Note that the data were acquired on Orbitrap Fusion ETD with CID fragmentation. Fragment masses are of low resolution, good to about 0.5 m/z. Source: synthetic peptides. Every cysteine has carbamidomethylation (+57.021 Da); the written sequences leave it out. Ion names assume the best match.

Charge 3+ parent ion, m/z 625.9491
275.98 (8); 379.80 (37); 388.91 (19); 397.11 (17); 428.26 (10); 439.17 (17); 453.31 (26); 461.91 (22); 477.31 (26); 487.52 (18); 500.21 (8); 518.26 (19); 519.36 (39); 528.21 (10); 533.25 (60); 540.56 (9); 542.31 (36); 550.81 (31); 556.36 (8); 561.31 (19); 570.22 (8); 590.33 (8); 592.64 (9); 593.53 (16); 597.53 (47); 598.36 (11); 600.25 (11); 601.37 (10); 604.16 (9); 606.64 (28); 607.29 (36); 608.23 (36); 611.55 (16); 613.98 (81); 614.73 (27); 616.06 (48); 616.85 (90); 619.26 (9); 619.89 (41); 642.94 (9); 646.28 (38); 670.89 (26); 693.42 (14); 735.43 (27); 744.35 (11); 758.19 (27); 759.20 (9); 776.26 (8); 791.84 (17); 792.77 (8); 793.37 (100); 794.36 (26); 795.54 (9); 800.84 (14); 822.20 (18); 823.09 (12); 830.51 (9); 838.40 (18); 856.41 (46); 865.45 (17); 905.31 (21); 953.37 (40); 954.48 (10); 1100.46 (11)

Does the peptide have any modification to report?
No modifications to list.

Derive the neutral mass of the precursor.
Multiplying (m/z − 1.00728) by 3 gives a neutral mass of 1874.825 Da.

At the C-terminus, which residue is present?
Residue: lysine (K).

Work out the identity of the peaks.
- y2+ +EK, 275.98
- y4+ +EI, 518.26
- y5+ +Q, 646.28
- y6+ +F, 793.37
- y7+ +C, 953.37
- y7++, 477.31
- y8+ +F, 1100.46
- y8++, 550.81
- y11++ +IGD, 693.42
- y13++ +HH, 830.51
- b5+, 604.16
- b7+ +GD, 776.26
- b9++ +FC, 542.31
- b10++ +F, 616.06
- b12++ +QE, 744.35
- b13++ +I, 800.84
- y4-H2O+, 500.21
- b7-H2O++, 379.80
- b9-H2O++, 533.25
- b11-H2O++, 670.89
- b12-H2O++, 735.43
- b14-H2O++, 856.41
- p-H2O+++, 619.89
- y6+ isotope, 794.36
- y7+ isotope, 954.48

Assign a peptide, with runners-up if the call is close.
ESHHIGDFCFQEIEK, very high, 99%

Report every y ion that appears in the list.
y2, y4, y5, y6, y7, y8, y11 and y13.

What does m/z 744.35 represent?
The peak at m/z 744.35 is assigned to b12++, which represents the first 12 residues (ESHHIGDFCFQE), charge 2+.